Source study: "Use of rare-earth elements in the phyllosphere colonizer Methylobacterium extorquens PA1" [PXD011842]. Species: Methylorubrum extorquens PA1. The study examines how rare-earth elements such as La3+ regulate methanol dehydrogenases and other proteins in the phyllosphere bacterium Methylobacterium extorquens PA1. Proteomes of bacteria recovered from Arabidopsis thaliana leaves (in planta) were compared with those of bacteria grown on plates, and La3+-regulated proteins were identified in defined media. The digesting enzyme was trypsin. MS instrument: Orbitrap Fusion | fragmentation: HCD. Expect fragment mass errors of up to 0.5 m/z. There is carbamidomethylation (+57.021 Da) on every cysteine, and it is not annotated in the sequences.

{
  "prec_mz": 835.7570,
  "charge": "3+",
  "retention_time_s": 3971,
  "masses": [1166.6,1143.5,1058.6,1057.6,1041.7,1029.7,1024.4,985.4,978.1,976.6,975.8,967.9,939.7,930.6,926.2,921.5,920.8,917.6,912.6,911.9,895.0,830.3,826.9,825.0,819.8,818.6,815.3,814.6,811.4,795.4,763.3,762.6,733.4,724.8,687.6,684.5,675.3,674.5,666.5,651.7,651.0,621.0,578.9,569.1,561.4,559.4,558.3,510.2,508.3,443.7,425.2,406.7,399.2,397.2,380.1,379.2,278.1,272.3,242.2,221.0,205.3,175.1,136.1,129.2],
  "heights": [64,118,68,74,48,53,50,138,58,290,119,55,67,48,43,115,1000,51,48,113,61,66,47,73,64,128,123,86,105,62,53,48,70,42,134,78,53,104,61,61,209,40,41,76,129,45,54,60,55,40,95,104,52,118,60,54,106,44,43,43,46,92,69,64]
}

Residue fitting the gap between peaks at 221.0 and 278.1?
The difference is 57.1, which corresponds to glycine (G), residue mass 57.0.

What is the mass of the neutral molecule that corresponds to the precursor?
The neutral mass is 2504.249 Da, from (m/z − 1.00728) × 3.

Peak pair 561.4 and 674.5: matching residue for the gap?
The match is leucine or isoleucine (L/I): gap 113.1, residue mass 113.1.

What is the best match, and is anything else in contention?
GYGFIQPDNGGKDVFVHISAVER (0.99)

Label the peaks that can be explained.
imm Y = 136.1 | y1 = 175.1 | b2 = 221.0 | b3 = 278.1 | a4 = 397.2 | b4 = 425.2 | y5 = 561.4 | y10^2 = 578.9 | y6 = 674.5 | b14^2 = 724.8 | b7 = 763.3 | y7 = 811.4 | y15^2 = 814.6 | y17^2 = 920.8 | y9 = 1057.6 | y21^2 = 1143.5

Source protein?
Cold-shock DNA-binding domain protein (TK0001_4950, A0A2N9AW19), residues 141 to 163; the same sequence is also encoded elsewhere (other genes: 1).